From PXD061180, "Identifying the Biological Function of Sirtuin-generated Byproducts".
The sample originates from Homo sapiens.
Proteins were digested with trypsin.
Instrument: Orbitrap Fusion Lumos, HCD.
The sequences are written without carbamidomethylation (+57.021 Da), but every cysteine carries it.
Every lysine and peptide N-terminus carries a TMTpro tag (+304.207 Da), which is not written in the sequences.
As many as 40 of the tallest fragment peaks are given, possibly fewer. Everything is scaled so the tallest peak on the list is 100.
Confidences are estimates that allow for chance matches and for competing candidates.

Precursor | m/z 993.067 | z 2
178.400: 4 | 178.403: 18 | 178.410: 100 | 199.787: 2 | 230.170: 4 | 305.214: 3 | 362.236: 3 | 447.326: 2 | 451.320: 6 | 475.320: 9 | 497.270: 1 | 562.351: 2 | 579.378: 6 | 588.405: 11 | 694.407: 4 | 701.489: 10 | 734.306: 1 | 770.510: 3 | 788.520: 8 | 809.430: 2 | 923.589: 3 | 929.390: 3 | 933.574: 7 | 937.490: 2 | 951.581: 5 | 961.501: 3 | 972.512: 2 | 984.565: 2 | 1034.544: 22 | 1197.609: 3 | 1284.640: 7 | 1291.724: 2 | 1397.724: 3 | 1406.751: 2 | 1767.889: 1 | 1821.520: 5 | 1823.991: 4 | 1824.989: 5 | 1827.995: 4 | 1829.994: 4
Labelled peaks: y1 (451.320), y2 (579.378), y3 (694.407), y4 (809.430), y5 (937.490), y6 (1034.544), y7 (1197.609), y8 (1284.640), y9 (1397.724), b1 (362.236), b2 (475.320), b3 (588.405), b4 (701.489), b5 (788.520), b6 (951.581), b9 (1291.724), b10 (1406.751), y2-NH3 (562.351), b5-H2O (770.510), b6-H2O (933.574), a2 (447.326), a6 (923.589), intact tag (305.214)
Likeliest peptide: GLLISYPQDDQK
Confidence in the match: 0.99
Mods: only the fixed ones; Chemical formula: C77[13C]14H147N17[15N]4O27; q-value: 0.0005; Protein match: D-ribitol-5-phosphate cytidylyltransferase (CRPPA, A4D126); Location: 410-421; Species: Homo sapiens; Precursor neutral mass: 1984.119 Da; Order not shown by the fragments: none